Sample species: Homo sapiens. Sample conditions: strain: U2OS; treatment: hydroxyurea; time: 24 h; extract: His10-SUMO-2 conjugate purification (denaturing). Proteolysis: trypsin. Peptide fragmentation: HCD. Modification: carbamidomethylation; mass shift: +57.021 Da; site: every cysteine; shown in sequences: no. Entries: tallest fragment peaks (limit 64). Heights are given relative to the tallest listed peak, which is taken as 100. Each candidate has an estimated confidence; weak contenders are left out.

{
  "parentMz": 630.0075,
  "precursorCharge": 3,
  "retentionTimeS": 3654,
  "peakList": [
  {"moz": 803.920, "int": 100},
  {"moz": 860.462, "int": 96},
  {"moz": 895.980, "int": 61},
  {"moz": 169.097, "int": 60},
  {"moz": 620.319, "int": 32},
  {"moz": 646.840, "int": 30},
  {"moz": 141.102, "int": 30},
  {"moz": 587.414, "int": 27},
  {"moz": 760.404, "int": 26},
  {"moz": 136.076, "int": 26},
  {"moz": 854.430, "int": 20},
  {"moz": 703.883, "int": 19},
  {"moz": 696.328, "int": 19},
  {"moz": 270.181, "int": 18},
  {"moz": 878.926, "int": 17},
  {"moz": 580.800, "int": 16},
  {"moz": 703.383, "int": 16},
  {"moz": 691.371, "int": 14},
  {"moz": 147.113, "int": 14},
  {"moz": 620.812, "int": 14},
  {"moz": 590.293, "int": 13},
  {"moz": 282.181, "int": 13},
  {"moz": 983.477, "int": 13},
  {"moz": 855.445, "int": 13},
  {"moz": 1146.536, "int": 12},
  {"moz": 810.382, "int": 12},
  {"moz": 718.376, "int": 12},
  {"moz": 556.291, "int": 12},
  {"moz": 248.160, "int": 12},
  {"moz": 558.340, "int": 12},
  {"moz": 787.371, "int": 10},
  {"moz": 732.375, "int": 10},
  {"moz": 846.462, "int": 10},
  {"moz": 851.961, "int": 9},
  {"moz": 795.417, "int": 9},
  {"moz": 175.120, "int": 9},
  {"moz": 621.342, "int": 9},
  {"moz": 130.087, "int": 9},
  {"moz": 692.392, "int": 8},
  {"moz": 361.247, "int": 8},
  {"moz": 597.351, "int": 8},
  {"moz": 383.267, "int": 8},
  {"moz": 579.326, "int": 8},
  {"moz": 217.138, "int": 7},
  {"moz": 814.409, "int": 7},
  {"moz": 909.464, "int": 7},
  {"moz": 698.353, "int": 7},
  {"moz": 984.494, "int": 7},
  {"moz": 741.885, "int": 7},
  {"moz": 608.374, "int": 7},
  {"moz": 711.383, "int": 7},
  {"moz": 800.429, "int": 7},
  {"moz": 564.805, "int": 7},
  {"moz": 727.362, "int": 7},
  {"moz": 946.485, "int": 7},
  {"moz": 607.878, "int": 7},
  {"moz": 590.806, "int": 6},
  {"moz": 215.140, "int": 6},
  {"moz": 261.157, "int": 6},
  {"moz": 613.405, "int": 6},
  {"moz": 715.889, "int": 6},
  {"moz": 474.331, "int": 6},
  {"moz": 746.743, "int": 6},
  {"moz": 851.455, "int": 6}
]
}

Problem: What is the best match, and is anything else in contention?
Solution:
- PAISNILNRVNPSSYSR	99%

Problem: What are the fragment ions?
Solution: y_14^2 (803.920), y_15^2 (860.462), y_16^2 (895.980), b_2 (169.097), y_11^2 (646.840), a_2 (141.102), y_13^2 (760.404), Imm-Y (136.076), y_12^2 M+1 (703.883), y_6 (696.328), y_12^2 (703.383), y_10^2 (590.293), b_3 (282.181), y_7 (810.382), y_15-18^2 M+1 (851.961), y_1 (175.120), b_7-17 (692.392), y_15-18^2 (851.455)

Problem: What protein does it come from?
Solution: Zinc finger protein 280D (ZNF280D, Q6N043), residues 55 to 71.

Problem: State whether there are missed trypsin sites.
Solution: Uncut after R9; total 1.